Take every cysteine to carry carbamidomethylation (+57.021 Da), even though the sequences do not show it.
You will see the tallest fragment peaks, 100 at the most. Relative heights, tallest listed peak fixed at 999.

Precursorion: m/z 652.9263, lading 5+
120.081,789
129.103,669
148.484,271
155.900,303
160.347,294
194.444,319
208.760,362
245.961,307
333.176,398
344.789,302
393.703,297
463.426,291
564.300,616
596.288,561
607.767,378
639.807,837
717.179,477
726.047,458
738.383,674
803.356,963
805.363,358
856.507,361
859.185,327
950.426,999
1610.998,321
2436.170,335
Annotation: [(564.300, "y5"), (333.176, "y6++ +T"), (803.356, "b7"), (950.426, "b8 +F"), (129.103, "y1-H2O"), (120.081, "Imm-F")]
Peptide matches:
1. DVRDTTDFVTTEKQNLIKESTSSTTSQTK: 60%

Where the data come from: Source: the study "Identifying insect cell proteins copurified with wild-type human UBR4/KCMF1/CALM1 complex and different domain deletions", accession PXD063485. The sample derives from Trichoplusia ni. The sample: strain: High Five cells; material: purified recombinant human UBR4/KCMF1/CALM1 complex with copurified insect proteins; extract: HisTrap affinity and size-exclusion purification. Enzyme used for proteolysis: Asp-N. The fragmentation method was HCD, and the measurements were made on Orbitrap Exploris 480.